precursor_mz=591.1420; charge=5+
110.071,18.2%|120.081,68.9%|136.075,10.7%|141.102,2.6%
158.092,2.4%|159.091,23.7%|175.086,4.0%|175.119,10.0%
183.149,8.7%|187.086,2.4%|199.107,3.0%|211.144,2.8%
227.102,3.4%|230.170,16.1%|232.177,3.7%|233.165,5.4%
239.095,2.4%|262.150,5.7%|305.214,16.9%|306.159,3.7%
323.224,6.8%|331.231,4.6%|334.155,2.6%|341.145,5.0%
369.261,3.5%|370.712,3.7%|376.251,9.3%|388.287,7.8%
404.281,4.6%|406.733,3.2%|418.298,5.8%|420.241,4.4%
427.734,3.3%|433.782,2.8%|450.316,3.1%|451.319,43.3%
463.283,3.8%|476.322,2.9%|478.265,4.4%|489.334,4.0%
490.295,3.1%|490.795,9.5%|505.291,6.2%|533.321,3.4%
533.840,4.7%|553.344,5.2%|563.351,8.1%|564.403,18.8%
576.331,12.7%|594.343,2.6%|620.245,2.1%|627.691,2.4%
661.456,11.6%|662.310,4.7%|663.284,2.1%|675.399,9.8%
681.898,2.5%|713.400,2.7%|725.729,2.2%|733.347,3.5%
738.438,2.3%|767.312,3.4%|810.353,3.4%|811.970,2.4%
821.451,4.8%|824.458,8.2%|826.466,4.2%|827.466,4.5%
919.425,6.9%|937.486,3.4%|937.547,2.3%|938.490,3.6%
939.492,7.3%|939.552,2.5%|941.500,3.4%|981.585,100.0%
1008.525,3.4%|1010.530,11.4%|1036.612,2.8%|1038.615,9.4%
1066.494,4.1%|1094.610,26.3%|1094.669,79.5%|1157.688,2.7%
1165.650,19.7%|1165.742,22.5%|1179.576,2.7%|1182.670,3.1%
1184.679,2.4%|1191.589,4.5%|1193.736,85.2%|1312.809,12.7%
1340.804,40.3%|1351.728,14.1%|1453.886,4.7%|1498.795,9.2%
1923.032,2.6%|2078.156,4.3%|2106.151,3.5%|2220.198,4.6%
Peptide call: [+304.2071]-K[+304.2071]EDLVFIFWAPENAPLK[+304.2071], carrying a sodium ion in place of a proton (+21.982 Da) at an undetermined site
Confidence in the match: good, 90%
Other candidates: -
Taxon: Mus musculus
Fragment matches: 120.08 = imm F, 159.09 = imm W, 183.15 = internal PL-CO, 211.14 = internal PL, 305.21 = tag ion, 306.16 = internal FW-CO, 331.23 = y3++, 334.16 = internal FW, 369.26 = b1++, 433.78 = b2++, 451.32 = y1, 564.40 = y2, 661.46 = y3, 981.59 = b3, 1094.61 = y7, 1094.67 = b4, 1165.65 = y8, 1165.74 = a5, 1193.74 = b5, 1312.81 = a6, 1340.80 = b6, 1351.73 = y9, 1453.89 = b7, 1498.80 = y10, 2078.16 = a12, 2106.15 = b12, 2220.20 = b13

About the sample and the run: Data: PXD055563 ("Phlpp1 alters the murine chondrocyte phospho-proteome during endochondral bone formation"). Derived from Mus musculus. The sample: material: chondrocytes; extract: total protein (unenriched); fraction: 05. Digest: trypsin. Source instrument: Orbitrap Fusion Lumos.